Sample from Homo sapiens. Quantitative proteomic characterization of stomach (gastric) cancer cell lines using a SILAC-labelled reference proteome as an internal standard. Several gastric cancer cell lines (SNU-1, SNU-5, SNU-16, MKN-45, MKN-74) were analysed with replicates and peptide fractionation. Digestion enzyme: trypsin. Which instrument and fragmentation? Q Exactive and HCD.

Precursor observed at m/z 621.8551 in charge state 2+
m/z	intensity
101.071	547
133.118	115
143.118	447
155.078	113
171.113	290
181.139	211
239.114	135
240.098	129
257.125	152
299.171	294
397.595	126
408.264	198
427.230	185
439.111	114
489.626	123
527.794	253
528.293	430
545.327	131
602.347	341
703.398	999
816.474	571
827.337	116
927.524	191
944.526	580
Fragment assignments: y1 +R(+6) = 181.139, y4 +GGL = 408.264, y5 +H = 545.327, y6 +G = 602.347, y7 +T = 703.398, y8 +I = 816.474, y9 +Q = 944.526, b2 +GL = 171.113, b3 +Q = 299.171, b4 +Q = 427.230, y5-NH3 = 528.293, y9-NH3 = 927.524, y10-H2O²⁺ = 527.794, a2 = 143.118, internal-QQ = 257.125, imm. Q = 101.071
Proposed peptide: GLQQITGHGGLR(+6)
Match probability: 0.99
Mass error: +1.6 ppm; Share of listed intensity explained: 86%; Backbone bonds with an ion: 8 of 11; Protein match: NADH dehydrogenase [ubiquinone] 1 alpha subcomplex subunit 12 (NDUFA12, Q9UI09); Position in protein: 10-21; Organism: Homo sapiens; Precursor neutral mass: 1241.696 Da